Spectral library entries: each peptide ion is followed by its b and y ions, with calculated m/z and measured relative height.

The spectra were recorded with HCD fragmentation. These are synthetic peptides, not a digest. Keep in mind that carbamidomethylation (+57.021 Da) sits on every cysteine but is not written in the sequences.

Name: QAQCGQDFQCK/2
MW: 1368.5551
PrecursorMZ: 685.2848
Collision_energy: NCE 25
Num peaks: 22
147.1128 23 y1
200.1030 34 b2
307.1435 71 y2
328.1616 55 b3
435.2020 32 y3
488.1922 8 b4
521.7077 29 y8++
545.2137 9 b5
582.2704 48 y4
585.7369 53 y9++
621.2555 10 y10++
673.2722 4 b6
697.2974 66 y5
788.2992 5 b7
825.3560 21 y6
882.3774 100 y7
935.3676 6 b8
1042.4081 95 y8
1063.4261 5 b9
1170.4667 28 y9
1223.4568 4 b10
1241.5038 8 y10

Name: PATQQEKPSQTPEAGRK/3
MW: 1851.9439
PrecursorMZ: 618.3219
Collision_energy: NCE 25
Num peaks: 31
147.1128 3 y1
169.0972 33 b2
270.1448 18 b3
329.1876 44 y6++
360.2354 3 y3
379.7114 10 y7++
398.2034 15 b4
431.2725 11 y4
440.7298 3 b8++
443.7407 2 y8++
484.2458 2 b9++
526.2620 13 b5
535.7831 37 y10++
548.2751 9 b10++
560.3151 6 y5
598.7990 53 b11++
599.8306 16 y11++
655.3046 24 b6
657.3679 100 y6
664.3519 20 y12++
711.8466 7 b13++
728.3812 34 y13++
758.4155 19 y7
783.3995 19 b7
792.4105 22 y14++
842.9343 81 y15++
878.4528 34 y16++
886.4741 5 y8
1070.5588 9 y10
1095.5430 3 b10
1196.5906 8 b11

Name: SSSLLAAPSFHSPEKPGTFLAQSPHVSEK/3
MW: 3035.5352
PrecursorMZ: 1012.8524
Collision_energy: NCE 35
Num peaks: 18
147.1128 13 y1
175.0713 14 b2
262.1034 68 b3
363.1874 29 y3
375.1874 51 b4
462.2558 43 y4
488.2715 22 b5
559.3086 24 b6
599.3148 27 y5
696.3675 100 y6
783.3995 40 y7
911.4581 29 y8
982.4952 40 y9
1095.5793 24 y10
1185.5898 19 b12
1204.1057 18 y22++
1497.7697 65 y14
1851.9600 22 y17

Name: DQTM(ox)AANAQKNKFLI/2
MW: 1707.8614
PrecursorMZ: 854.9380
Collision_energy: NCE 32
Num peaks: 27
132.1019 3 y1
244.0928 100 b2
245.1860 15 y2
345.1405 50 b3
392.2544 5 y3
492.1759 20 b4
520.3494 20 y4
563.2130 32 b5
634.2501 16 b6
634.3923 15 y5
659.3145 8 b12++
682.8714 8 y12++
732.8486 56 b13++
748.2930 6 b7
762.4872 26 y6
789.3907 34 b14++
797.4245 14 y14++
819.3301 21 b8
890.5458 8 y7
947.3887 7 b9
961.5829 16 y8
1075.6259 23 y9
1146.6630 26 y10
1189.5266 10 b11
1217.7001 24 y11
1317.6216 5 b12
1364.7355 5 y12

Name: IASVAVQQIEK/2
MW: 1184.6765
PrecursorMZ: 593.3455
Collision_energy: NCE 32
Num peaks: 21
147.1128 29 y1
185.1284 76 b2
272.1605 33 b3
276.1554 16 y2
323.1819 1 y5++
372.7162 2 y6++
389.2395 18 y3
408.2347 4 y7++
442.2660 4 b5
457.7689 3 y8++
501.2849 2 y9++
517.2980 19 y4
541.3344 2 b6
645.3566 36 y5
744.4250 49 y6
797.4516 4 b8
815.4622 100 y7
914.5306 20 y8
1001.5626 64 y9
1039.5782 2 b10
1072.5997 29 y10

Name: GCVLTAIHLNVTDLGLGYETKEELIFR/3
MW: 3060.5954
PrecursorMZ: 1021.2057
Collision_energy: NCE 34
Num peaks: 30
175.1190 80 y1
218.0594 100 b2
317.1278 70 b3
322.1874 29 y2
435.2714 24 y3
518.2953 15 y8++
548.3555 25 y4
602.2966 13 b6
677.3981 40 y5
715.3807 15 b7
749.4010 15 y12++
777.9117 15 y13++
806.4407 59 y6
834.4538 22 y14++
852.4396 23 b8
934.5356 29 y7
949.4957 12 b18++
965.5237 33 b9
1035.5834 51 y8
1079.5667 16 b10
1164.6259 40 y9
1174.1183 16 y20++
1178.6350 15 b11
1230.6603 21 y21++
1327.6892 27 y10
1384.7107 50 y11
1394.7097 17 b13
1497.7948 19 y12
1554.8163 35 y13
1667.9003 18 y14

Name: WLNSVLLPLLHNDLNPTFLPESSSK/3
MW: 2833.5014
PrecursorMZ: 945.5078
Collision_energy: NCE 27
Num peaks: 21
147.1128 3 y1
300.1707 20 b2
414.2136 14 b3
501.2456 5 b4
546.7822 5 y10++
600.3140 6 b5
634.3043 47 y6
747.3883 23 y7
871.9830 5 b15++
894.4567 16 y8
1005.0206 98 y18++
1061.5626 50 y19++
1092.5571 49 y10
1118.1046 100 y20++
1167.6388 28 y21++
1206.6001 20 y11
1211.1548 30 y22++
1268.1763 97 y23++
1319.6842 6 y12
1324.7184 8 y24++
1685.8130 4 y15